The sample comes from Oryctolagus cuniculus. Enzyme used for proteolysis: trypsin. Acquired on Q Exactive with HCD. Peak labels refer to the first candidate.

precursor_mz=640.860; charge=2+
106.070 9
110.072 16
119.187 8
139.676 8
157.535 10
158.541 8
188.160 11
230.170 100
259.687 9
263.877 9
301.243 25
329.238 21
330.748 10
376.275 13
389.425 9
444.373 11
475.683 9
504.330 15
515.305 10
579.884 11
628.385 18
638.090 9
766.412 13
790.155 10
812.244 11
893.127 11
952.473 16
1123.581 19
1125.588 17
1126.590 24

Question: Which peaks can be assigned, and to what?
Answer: 376.275 [y(1)], 504.330 [y(3)], 766.412 [y(5)], 952.473 [y(7)], 329.238 [b(1)], 515.305 [b(3)], 628.385 [b(4)], 301.243 [a(1)], 230.170 [cleaved tag]

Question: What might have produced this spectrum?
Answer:
1. [TMT6plex]-VGELC[Methylthio]AGK[TMT6plex]: 0.98

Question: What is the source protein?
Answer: Vinculin (VCL, A0A5F9D1N8), residues 397 to 404.

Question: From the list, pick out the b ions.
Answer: b1, b3 and b4.